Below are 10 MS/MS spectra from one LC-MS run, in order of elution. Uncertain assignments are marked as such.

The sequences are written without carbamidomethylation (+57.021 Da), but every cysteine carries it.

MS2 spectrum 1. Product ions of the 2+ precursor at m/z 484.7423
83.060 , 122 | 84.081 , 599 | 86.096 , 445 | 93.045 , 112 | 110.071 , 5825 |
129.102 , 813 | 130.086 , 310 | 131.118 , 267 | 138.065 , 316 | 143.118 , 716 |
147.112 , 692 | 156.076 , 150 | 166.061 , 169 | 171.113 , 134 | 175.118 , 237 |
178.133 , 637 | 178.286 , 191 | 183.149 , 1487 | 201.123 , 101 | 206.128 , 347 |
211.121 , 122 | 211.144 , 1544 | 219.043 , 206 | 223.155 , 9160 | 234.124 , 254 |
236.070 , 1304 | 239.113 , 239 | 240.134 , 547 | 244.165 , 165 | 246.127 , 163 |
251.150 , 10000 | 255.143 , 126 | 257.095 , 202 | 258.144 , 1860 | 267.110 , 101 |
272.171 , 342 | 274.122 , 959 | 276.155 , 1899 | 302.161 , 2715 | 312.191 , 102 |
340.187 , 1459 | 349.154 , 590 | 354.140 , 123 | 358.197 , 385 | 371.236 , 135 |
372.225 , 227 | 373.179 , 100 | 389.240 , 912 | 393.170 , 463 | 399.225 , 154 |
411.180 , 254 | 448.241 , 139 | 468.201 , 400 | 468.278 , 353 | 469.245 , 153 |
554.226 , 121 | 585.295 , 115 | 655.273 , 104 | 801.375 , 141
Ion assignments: no ion series assigned
Top hit: none found
Precursor neutral mass: 967.470 Da

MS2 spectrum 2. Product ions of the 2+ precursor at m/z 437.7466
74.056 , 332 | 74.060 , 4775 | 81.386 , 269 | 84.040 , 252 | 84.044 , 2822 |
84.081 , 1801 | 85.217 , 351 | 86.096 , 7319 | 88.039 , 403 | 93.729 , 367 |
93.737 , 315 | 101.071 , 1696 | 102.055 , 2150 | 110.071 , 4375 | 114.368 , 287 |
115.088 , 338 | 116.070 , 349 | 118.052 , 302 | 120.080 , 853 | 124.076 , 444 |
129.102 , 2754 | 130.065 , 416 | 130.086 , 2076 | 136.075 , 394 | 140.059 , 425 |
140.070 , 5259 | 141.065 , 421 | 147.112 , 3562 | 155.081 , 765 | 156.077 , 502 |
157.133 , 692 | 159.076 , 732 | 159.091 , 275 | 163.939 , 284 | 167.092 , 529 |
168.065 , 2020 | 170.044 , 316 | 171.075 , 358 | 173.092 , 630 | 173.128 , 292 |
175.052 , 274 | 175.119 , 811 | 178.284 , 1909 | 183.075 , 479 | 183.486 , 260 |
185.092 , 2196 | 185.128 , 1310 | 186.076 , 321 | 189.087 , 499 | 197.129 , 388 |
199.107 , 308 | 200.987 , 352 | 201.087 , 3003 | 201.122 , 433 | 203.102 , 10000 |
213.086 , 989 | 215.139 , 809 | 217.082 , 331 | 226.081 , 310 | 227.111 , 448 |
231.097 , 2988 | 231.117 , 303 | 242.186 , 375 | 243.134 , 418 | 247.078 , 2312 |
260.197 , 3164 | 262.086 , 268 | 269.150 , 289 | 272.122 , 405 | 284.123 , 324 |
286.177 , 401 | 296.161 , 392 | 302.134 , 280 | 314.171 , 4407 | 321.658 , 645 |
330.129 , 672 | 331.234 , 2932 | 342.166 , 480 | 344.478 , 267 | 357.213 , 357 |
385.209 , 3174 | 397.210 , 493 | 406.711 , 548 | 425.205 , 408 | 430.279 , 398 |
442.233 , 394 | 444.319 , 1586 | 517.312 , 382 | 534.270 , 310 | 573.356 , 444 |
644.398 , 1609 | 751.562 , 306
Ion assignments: 147.112 [y(1) +K]; 260.197 [y(2) +L]; 331.234 [y(3) +A]; 444.319 [y(4) +I]; 573.356 [y(5) +E]; 644.398 [y(6) +A]; 231.097 [b(2) +TE]; 302.134 [b(3) +A]; 129.102 [y(1)-18]; 130.086 [y(1)-17]; 242.186 [y(2)-18]; 213.086 [b(2)-18]; 284.123 [b(3)-18]; 74.060 [a(1)]; 203.102 [a(2)]; 296.161 [int(AEI-18)]; 314.171 [int(AEI)]; 330.129 [int(EAE)]; 385.209 [int(AEIA)]; 84.044 [imm(E-18)]; 84.081 [imm(K-17)]; 86.096 [imm(L/I)]; 102.055 [imm(E)]
Top hit: TEAEIALK [fairly high, 90%]
Calculated mass: 873.4807 Da
Cleavages seen: 6 of 7
Species: Homo sapiens
Precursor neutral mass: 873.479 Da

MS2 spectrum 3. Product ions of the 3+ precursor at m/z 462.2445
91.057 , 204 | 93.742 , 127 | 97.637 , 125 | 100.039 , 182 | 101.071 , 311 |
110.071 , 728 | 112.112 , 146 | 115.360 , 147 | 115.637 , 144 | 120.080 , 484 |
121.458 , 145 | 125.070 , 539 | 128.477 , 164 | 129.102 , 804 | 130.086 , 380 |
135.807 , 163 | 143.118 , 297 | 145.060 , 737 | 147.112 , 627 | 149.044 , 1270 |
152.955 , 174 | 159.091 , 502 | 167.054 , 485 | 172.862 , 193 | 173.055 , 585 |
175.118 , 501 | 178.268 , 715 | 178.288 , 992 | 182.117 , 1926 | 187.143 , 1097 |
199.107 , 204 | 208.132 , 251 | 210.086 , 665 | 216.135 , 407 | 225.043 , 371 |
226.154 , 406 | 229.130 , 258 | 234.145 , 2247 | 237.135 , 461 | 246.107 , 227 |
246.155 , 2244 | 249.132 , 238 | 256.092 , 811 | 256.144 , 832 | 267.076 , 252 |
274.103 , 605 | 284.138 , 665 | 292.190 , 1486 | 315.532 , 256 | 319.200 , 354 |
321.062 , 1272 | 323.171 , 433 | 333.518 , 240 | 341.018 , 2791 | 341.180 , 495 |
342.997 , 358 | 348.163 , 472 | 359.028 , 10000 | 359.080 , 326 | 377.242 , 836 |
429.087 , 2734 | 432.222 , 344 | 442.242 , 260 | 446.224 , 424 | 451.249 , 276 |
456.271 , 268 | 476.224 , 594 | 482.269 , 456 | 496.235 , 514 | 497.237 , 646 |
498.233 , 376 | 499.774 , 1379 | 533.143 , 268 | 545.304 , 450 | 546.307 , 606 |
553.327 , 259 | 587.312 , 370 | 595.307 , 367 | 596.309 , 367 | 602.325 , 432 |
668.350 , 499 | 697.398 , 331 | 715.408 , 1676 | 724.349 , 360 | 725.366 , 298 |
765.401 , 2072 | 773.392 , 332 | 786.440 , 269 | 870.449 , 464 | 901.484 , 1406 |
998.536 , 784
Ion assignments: no ion series assigned
Top hit: unidentified
Precursor neutral mass: 1383.712 Da

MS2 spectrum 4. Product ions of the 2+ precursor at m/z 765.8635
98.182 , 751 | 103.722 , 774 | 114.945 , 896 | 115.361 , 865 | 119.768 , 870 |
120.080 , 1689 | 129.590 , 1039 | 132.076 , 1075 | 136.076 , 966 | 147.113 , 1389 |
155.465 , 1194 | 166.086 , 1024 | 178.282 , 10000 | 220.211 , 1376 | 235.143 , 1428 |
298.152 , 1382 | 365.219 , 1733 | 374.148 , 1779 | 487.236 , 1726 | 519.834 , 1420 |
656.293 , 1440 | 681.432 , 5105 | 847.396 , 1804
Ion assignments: 147.113 [y(1) +K]; 365.219 [y(3) +AF]; 847.396 [b(8)]; 120.080 [imm(F)]; 136.076 [imm(Y)]
Top hit: LANQAADYFGDAFK [low, 60%]
Precursor neutral mass: 1529.712 Da

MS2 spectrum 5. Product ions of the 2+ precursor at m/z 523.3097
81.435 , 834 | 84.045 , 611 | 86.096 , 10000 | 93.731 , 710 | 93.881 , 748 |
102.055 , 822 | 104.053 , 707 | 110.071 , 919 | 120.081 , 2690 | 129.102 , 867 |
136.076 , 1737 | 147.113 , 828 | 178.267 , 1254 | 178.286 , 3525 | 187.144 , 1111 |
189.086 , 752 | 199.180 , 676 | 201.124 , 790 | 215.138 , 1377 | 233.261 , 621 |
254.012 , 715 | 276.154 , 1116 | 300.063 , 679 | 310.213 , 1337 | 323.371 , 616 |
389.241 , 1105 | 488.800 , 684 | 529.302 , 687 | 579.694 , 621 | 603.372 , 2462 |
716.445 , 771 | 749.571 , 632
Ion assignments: 147.113 [y(1) +K]; 276.154 [y(2) +E]; 389.241 [y(3) +I]; 603.372 [y(5) +TL]; 716.445 [y(6) +I]; 129.102 [y(1)-18]; 102.055 [a(1)]; 189.086 [a(2)]; 187.144 [int(IT-28)]; 201.124 [int(SL)]; 215.138 [int(IT)]; 84.045 [imm(E-18)]; 86.096 [imm(L/I)]
Top hit: ESLITLIEK [medium, 80%]
Precursor neutral mass: 1044.605 Da

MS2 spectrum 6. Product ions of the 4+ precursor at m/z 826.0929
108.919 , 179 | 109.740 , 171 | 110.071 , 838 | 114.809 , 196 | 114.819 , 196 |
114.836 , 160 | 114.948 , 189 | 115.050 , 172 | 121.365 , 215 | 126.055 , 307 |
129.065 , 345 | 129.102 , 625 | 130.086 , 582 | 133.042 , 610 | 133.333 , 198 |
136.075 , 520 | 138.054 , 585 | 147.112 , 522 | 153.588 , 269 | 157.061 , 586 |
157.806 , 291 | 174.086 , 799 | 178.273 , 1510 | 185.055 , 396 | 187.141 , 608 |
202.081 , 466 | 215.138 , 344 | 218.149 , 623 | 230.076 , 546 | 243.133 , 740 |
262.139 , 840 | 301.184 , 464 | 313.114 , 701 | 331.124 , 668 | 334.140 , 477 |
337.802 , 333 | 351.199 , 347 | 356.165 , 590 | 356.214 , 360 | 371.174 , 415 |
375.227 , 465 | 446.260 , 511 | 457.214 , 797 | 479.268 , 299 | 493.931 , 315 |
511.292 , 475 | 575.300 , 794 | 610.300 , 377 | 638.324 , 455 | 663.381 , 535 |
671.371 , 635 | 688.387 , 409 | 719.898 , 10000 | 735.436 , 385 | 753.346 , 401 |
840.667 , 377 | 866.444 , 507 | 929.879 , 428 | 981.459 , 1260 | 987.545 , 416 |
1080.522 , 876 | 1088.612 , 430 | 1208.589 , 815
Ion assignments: 147.112 [y(1) +K]; 262.139 [y(2) +D]; 375.227 [y(3) +L]; 446.260 [y(4) +A]; 575.300 [y(5) +E]; 688.387 [y(6) +I]; 202.081 [b(2) +NS]; 129.102 [y(1)-18]; 130.086 [y(1)-17]; 981.459 [y(8)-17]; 185.055 [b(2)-17]; 174.086 [a(2)]; 371.174 [int(CPL)]; 110.071 [imm(H)]; 133.042 [imm(C(cam))]; 136.075 [imm(Y)]
Top hit: NSDSECPLSHDGYCLHDGVCM[Oxidation]YIEALDK [fairly high, 90%]
Calculated mass: 3300.3468 Da
Cleavages seen: 7 of 27
Species: Homo sapiens
Precursor neutral mass: 3300.342 Da

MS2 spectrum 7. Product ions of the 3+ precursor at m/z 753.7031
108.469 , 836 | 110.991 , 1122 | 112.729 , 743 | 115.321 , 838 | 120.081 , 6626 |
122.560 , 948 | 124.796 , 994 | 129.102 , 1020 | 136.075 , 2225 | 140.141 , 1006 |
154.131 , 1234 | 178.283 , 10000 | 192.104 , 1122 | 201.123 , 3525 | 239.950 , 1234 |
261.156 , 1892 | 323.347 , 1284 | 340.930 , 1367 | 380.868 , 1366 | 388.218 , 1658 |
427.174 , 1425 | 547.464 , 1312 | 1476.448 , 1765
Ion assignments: no ion series assigned
Top hit: unknown
Precursor neutral mass: 2258.087 Da

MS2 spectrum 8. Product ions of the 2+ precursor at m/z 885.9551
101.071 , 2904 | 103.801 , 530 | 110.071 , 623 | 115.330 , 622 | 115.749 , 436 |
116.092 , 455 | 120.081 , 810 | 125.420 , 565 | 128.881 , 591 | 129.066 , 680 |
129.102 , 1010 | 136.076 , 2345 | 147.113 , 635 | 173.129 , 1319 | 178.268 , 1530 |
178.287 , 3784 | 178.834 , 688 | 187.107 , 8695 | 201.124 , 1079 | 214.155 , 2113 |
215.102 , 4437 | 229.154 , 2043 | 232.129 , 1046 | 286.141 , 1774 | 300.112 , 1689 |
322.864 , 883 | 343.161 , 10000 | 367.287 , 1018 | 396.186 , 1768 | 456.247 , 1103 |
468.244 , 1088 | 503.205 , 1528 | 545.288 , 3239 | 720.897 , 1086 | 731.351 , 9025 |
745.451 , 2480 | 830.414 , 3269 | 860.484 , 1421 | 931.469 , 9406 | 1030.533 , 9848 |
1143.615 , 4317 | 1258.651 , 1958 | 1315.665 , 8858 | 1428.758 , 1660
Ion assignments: no ion series assigned
Top hit: unidentified
Precursor neutral mass: 1769.896 Da

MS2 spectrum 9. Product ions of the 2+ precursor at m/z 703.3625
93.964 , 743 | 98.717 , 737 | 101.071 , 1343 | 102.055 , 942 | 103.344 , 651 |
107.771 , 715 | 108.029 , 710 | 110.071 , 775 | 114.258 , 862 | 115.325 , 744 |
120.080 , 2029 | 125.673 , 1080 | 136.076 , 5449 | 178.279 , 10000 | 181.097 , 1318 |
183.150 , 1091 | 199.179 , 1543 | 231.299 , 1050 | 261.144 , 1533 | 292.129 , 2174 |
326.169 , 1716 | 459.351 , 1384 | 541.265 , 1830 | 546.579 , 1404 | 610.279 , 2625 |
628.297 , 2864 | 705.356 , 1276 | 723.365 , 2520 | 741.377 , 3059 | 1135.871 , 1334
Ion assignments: no ion series assigned
Top hit: unidentified
Precursor neutral mass: 1404.710 Da

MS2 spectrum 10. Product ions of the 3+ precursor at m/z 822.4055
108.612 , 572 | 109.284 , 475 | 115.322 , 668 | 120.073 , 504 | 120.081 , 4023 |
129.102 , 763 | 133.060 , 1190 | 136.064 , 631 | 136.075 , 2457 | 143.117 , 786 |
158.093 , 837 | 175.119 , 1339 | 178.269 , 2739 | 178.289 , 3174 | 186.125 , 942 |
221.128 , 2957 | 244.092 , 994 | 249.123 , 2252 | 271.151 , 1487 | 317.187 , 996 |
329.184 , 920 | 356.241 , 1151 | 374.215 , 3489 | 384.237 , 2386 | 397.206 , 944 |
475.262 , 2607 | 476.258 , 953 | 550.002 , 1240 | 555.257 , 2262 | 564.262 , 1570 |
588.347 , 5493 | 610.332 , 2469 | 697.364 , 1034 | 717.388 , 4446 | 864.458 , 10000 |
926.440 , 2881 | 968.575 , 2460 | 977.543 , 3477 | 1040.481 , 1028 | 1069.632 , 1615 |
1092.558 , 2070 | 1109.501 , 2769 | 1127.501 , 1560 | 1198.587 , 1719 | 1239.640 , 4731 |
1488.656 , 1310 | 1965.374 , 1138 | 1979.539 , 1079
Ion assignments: no ion series assigned
Top hit: no confident match
Precursor neutral mass: 2464.195 Da

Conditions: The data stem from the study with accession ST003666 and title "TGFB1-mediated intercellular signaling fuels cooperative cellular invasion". Sample from Homo sapiens. Peptides were generated by digestion with trypsin. Instrument = Thermo Orbitrap Fusion Lumos Tribrid; fragmentation = HCD.